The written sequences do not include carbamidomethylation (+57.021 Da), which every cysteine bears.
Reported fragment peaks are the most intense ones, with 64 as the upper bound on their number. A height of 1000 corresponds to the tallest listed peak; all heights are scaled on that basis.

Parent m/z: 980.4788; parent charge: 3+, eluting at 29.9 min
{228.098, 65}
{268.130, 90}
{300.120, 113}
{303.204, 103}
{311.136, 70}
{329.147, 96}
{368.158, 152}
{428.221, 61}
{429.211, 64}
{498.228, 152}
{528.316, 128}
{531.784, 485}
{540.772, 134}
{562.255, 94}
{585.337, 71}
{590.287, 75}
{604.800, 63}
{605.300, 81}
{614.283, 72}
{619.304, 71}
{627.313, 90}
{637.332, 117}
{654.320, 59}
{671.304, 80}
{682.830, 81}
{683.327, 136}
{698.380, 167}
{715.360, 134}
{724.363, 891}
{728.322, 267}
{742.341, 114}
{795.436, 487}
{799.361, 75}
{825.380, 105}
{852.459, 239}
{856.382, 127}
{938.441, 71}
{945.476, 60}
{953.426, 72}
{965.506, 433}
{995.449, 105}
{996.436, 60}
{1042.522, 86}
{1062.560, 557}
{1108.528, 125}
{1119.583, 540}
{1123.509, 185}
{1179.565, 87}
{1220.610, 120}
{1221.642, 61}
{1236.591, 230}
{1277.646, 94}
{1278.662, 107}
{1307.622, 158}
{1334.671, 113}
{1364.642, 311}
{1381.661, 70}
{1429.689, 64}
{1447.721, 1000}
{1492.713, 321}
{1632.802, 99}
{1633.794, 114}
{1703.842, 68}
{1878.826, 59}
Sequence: GAP(+15.99)GEKGEGGPP(+15.99)GIAGQP(+15.99)GGTGPP(+15.99)GPP(+15.99)GPQGVK
Match confidence: leaning, 65%
Precursor neutral mass: 2938.415 Da
Peak assignments:
228.10: internal P(+15.99)GG
268.13: internal GPP(+15.99)
300.12: internal P(+15.99)GE
303.20: y3
329.15: internal P(+15.99)GGT
528.32: y5
531.78: y11^2
562.26: b13^2
585.34: y6
614.28: internal P(+15.99)GEKGE
654.32: b15^2
682.83: b16^2
698.38: y7
715.36: y16-18^2
724.36: y16^2
742.34: b8
795.44: y8
799.36: b9
852.46: y9
856.38: b10
953.43: b11
965.51: y10
1042.52: y23^2
1062.56: y11
1119.58: y12
1123.51: b13
1236.59: b14
1277.65: y14
1307.62: b15
1334.67: y15
1364.64: b16
1447.72: y16
1492.71: b17
1632.80: y18
1633.79: y18 13C
1703.84: y19

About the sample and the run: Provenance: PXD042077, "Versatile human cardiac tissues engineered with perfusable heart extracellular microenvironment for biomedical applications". The sample was obtained from Sus scrofa domesticus. The enzyme used for digestion was trypsin. Instrument and fragmentation method: Q Exactive HF, HCD.